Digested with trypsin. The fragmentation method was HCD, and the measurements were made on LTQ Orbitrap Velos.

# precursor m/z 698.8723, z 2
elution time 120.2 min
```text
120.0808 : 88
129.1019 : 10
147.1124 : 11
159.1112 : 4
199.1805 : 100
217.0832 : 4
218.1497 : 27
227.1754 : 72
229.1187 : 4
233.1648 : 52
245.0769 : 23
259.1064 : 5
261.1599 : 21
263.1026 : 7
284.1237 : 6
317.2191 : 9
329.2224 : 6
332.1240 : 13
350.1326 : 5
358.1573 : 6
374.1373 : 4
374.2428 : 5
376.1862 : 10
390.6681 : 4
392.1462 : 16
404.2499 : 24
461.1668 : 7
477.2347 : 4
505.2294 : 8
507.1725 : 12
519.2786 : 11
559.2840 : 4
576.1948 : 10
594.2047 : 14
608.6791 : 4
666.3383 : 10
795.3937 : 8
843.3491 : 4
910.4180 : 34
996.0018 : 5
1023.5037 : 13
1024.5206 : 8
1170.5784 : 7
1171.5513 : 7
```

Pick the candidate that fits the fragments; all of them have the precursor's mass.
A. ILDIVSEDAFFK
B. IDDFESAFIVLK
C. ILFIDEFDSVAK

ILFIDEFDSVAK, choice C. The number of matched b and y ions is 3 for A, 2 for B and 12 for C.

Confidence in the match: very high, 99%
Ions assigned:
m/z 199.18: a2
m/z 120.08: F immonium
m/z 227.18: b2
m/z 233.16: internal LF-CO
m/z 910.42: y8
m/z 218.15: y2
m/z 404.25: y4
m/z 245.08: internal DE
m/z 261.16: internal LF
m/z 392.15: internal DEF
m/z 332.12: internal FDS-H2O
m/z 1023.50: y9
m/z 507.17: internal DEFD
m/z 519.28: y5
m/z 147.11: y1
m/z 666.34: y6
m/z 376.19: internal FID
m/z 129.10: y1-H2O
m/z 317.22: y3
m/z 505.23: internal FIDE
m/z 795.39: y7
m/z 1170.58: y10
m/z 263.10: internal FD
m/z 350.13: internal FDS
m/z 374.24: b3
m/z 217.08: internal DE-CO
m/z 374.14: internal DEF-H2O
m/z 229.12: internal ID